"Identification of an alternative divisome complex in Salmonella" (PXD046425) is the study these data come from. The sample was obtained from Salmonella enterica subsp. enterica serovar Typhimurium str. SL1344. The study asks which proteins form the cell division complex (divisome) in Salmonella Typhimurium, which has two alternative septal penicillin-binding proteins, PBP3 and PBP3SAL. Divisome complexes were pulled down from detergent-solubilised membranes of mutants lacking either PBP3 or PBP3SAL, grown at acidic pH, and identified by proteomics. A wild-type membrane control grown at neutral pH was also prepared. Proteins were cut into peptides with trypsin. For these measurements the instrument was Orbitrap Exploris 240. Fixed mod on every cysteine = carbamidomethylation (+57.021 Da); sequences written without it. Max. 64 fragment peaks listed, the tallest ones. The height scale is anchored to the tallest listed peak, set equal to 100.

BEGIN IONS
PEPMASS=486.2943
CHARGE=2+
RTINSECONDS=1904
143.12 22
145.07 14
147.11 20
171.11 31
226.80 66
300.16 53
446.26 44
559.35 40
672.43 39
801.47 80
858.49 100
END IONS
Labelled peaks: 147.11 = y1 +K, 446.26 = y4 +DAL, 559.35 = y5 +L, 672.43 = y6 +L, 801.47 = y7 +E, 858.49 = y8 +G, 171.11 = b2 +LG, 300.16 = b3 +E, 143.12 = a2
Top candidate: LGELLDALK
Posterior probability: 0.99
Could also be: -
Theoretical neutral mass: 970.5699 Da
Precursor mass error: +4.3 ppm
Intensity explained: 84%
Order not fixed by the main ion series: D6-L8